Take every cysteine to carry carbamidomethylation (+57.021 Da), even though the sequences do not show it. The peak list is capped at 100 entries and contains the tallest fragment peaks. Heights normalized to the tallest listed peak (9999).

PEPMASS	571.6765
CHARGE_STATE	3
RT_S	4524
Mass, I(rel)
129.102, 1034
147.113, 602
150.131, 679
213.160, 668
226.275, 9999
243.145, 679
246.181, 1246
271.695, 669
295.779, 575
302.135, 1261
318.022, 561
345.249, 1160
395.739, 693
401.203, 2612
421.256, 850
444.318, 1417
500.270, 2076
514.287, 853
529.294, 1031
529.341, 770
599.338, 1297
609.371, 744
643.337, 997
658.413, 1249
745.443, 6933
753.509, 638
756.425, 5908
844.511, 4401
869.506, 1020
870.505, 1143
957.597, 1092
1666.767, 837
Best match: INKGTIEIVSDVVVVK
Posterior probability: 99%
Other possibilities: none in contention
Mods: none
Monoisotopic mass: 1712.0084 Da
Error: -0.4 ppm
Share of listed intensity explained: 58%
Backbone bonds with an ion: 8 of 15
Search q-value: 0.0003
Taxon: Chlamydomonas reinhardtii
Precursor neutral mass: 1712.008 Da
Order not shown by the fragments: I1-E7, D11-V12
Assignments: 129.10 y1-H2O; 147.11 y1; 213.16 internal IV; 243.15 internal NK; 246.18 y2; 302.14 internal VSD; 345.25 y3; 401.20 internal GTIE; 444.32 y4; 609.37 b6-H2O; 658.41 y6; 745.44 y7; 756.43 b7; 844.51 y8; 869.51 b8; 957.60 y9

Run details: The study covers Synechocystis sp. PCC 6803 and Chlamydomonas reinhardtii. Cleaved with trypsin. The spectra were recorded with HCD fragmentation.